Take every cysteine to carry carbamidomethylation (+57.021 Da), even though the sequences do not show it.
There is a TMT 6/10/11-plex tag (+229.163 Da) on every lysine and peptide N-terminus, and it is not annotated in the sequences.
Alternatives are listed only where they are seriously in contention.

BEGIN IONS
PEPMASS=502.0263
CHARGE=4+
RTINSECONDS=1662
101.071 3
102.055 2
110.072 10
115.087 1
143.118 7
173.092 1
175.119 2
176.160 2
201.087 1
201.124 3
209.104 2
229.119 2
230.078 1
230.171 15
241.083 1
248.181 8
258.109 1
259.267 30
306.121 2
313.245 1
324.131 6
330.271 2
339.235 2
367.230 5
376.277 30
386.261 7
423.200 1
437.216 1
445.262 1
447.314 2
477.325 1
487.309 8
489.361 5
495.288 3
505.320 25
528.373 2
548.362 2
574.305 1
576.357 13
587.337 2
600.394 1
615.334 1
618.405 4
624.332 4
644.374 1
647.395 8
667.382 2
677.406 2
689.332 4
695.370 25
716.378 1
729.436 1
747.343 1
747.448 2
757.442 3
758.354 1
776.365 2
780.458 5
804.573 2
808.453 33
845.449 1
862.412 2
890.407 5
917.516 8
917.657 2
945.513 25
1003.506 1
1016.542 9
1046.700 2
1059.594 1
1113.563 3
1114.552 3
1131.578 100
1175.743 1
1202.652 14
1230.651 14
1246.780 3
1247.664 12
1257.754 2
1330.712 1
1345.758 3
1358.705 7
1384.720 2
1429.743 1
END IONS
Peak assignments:
Q immonium 101.07
E immonium 102.06
H immonium 110.07
EA-CO internal 173.09
EA internal 201.09
HA internal 209.10
cleaved tag 230.17
QE internal 258.11
HAD internal 324.13
a1+ 339.24
b1+ 367.23
y1+ 376.28
HADV internal 423.20
IHAD internal 437.22
y2-H2O+ 487.31
b2+ 495.29
y2+ 505.32
y3+ 576.36
b3+ 624.33
y4+ 647.40
b4+ 695.37
y5-H2O+ 757.44
a5+ 780.46
b5+ 808.45
a6+ 917.52
b6+ 945.51
b7+ 1016.54
b8-H2O+ 1113.56
b8-NH3+ 1114.55
b8+ 1131.58
a9+ 1202.65
b9+ 1230.65
a10+ 1330.71
b10+ 1358.71
b11+ 1429.74
First choice: HQEAIHADVQAAEK
Certainty: 99%
Theoretical neutral mass: 2004.0794 Da
Precursor error: -1.7 ppm
Matched intensity: 73%
Bonds covered: 13 of 13
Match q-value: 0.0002
Source protein: Bifunctional cytochrome P450/NADPH--P450 reductase 1 (cypD, O08394)
Position in protein: 455-468
Precursor neutral mass: 2004.076 Da
Order not shown by the fragments: none

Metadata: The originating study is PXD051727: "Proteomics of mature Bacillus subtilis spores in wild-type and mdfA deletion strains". Biological source: Bacillus subtilis PY79. Enzymatic digestion was performed using trypsin. Analysis was carried out on Orbitrap Fusion.